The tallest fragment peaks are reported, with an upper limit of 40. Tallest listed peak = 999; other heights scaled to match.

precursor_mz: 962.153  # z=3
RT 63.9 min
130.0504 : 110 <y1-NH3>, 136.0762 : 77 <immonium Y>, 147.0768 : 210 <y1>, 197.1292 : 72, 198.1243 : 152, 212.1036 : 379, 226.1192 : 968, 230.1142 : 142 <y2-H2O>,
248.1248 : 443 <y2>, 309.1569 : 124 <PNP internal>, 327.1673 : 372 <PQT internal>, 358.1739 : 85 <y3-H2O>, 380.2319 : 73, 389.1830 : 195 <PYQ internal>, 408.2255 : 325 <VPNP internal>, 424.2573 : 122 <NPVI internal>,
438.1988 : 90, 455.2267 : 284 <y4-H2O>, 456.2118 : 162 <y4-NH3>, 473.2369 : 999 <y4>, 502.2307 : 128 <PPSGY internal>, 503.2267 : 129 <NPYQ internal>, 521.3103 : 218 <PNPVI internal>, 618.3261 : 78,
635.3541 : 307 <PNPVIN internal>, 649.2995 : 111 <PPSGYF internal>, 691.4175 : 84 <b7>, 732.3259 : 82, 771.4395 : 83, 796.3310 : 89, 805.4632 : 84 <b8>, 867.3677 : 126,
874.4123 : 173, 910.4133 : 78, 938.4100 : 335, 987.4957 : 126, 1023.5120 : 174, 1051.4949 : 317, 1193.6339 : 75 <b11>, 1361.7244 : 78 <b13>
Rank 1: AVPNPVINPYQPAPPSGYFM[+15.9949]AAIPQTQ (85%)
PTMs: oxidation on M20 | Chemical formula: C133H198N32O38S | Monoisotopic mass: 2883.4266 Da | Explained intensity: 59% | Bond coverage: 7 of 26 | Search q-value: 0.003 | Cleavage: one end was not made by the enzyme | Order not fixed by the main ion series: A1-I7, P9-Q11, P12-A13, P14-I23, P24-Q25

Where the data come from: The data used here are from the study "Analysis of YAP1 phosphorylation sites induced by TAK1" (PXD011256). Organism: Homo sapiens. Conditions of this sample: strain: HEK293T; material: cells; genotype: Flag-YAP with HA-TAK1 overexpression; extract: anti-Flag immunoprecipitate (YAP). Proteins were digested with trypsin. These are HCD spectra acquired on LTQ Orbitrap Elite.